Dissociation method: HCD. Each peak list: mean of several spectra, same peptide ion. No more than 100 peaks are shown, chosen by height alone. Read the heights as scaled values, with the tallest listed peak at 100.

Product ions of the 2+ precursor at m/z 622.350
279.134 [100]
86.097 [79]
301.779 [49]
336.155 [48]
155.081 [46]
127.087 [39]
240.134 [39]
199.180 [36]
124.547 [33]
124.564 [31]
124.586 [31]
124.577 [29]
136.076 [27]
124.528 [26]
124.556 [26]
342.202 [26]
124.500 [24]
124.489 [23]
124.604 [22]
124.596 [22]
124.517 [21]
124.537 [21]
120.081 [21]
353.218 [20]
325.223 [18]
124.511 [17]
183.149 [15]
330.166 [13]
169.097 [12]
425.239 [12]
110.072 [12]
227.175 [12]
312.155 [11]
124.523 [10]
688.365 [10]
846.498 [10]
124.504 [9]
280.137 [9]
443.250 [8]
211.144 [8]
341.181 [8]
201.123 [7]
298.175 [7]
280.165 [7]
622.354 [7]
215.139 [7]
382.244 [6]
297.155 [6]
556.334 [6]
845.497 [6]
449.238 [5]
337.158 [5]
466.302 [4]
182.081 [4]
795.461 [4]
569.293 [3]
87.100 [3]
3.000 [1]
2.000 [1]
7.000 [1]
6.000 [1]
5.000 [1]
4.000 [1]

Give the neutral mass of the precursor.
1242.685 Da [(m/z − 1.00728) × 2].

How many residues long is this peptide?
12 amino acid residues.

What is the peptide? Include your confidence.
{"LIDLTPAAIGPY": "confident, 98%"}

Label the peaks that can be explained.
86.097 [immonium L/I], 87.100 [immonium L/I+i], 136.076 [immonium Y], 182.081 [y1], 199.180 [a2], 227.175 [b2], 240.134 [int. PAA], 279.134 [y2], 280.137 [y2+i], 312.155 [int. DLT-H2O], 330.166 [int. DLT], 336.155 [y3], 337.158 [y3+i], 341.181 [int. TPAA], 342.202 [b3], 353.218 [int. PAAI], 443.250 [int. IDLT], 449.238 [y4], 556.334 [b5], 622.354 [prec²⁺], 688.365 [y7], 795.461 [b8]